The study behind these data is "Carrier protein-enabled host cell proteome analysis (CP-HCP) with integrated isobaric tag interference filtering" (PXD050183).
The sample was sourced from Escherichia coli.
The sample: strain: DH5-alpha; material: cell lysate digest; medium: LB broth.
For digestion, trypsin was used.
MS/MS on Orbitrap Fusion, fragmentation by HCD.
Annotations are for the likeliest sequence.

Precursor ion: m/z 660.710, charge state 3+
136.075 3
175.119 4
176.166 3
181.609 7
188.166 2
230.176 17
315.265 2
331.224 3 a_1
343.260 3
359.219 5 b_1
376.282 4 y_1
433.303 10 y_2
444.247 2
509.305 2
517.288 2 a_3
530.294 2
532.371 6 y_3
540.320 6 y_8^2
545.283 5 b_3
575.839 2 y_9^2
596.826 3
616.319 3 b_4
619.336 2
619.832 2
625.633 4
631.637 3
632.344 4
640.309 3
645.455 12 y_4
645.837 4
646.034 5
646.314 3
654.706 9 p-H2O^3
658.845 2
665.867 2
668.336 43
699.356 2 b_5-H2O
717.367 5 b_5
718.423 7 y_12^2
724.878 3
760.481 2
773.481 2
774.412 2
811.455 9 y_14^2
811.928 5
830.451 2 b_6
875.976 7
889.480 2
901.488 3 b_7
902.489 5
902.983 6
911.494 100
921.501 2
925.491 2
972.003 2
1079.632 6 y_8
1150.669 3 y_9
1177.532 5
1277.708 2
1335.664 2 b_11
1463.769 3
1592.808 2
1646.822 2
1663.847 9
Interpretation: (tmt)-EGEATLAPSLDLVGK(tmt), carrying a sodium ion in place of a proton (+21.982 Da) at an undetermined site (confidence 0.90)
Protein: Alkyl hydroperoxide reductase C (ahpC, P0AE10) | Residues: 172-186 | Taxon: Escherichia coli